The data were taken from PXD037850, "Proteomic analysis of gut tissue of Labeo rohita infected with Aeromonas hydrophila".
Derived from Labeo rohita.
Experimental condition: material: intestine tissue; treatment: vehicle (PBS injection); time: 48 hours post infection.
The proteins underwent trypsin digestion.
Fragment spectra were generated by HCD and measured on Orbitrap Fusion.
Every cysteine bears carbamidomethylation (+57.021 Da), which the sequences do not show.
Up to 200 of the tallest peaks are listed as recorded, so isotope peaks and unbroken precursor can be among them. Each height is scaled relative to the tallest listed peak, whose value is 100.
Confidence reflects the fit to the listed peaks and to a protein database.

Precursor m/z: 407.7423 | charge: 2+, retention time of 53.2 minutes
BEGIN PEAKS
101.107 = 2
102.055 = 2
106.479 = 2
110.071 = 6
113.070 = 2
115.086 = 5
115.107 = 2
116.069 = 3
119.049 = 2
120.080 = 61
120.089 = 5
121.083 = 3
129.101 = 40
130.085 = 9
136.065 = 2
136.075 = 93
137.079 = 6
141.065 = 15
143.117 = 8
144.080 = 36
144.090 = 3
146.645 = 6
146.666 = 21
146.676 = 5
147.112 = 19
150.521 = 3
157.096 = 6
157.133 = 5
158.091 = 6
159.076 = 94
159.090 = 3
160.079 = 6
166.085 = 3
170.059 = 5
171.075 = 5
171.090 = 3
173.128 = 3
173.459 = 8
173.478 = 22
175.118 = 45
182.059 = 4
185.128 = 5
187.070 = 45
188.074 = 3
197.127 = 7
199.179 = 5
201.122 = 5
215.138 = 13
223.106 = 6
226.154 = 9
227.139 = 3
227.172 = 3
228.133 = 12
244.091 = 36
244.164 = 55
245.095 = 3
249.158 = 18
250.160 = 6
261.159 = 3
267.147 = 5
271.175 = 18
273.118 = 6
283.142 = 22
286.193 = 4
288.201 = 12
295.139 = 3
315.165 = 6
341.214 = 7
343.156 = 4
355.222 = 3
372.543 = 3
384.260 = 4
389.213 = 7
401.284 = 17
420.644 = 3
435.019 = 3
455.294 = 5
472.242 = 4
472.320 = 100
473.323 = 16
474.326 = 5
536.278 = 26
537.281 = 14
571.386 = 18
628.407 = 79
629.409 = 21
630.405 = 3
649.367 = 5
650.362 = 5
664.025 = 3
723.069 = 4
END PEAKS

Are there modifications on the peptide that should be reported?
No modifications to list.

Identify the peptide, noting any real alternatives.
DAGVALLR
Probability: 99%
Competing matches: n/a

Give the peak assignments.
- 175.118: y(1)
- 288.201: y(2)
- 401.284: y(3)
- 472.320: y(4)
- 571.386: y(5)
- 628.407: y(6)
- 187.070: b(2)
- 244.091: b(3)
- 343.156: b(4)
- 158.091: y(1)-NH3
- 271.175: y(2)-NH3
- 384.260: y(3)-NH3
- 455.294: y(4)-NH3
- 159.076: a(2)
- 315.165: a(4)
- 129.101: internal GV-CO
- 157.096: internal GV
- 157.133: internal AL-CO
- 185.128: internal AL
- 199.179: internal LL-CO
- 227.172: internal LL
- 228.133: internal AGV
- 341.214: internal GVAL
- 160.079: a(2) M+1
- 188.074: b(2) M+1
- 245.095: b(3) M+1
- 473.323: y(4) M+1
- 474.326: y(4) M+2
- 629.409: y(6) M+1

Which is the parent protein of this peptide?
UDP-glucose ceramide glucosyltransferase-like 1 (ROHU_017340, A0A498NGH7), residues 523 to 530 (other genes whose proteins hold it: 1).

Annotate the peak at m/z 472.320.
The ion observed at m/z 472.320 is y(4). It represents the last 4 residues (ALLR), charge 1+.

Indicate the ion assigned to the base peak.
m/z 472.320 corresponds to y(4), i.e. the last 4 residues (ALLR), charge 1+.

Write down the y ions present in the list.
y1, y2, y3, y4, y5 and y6.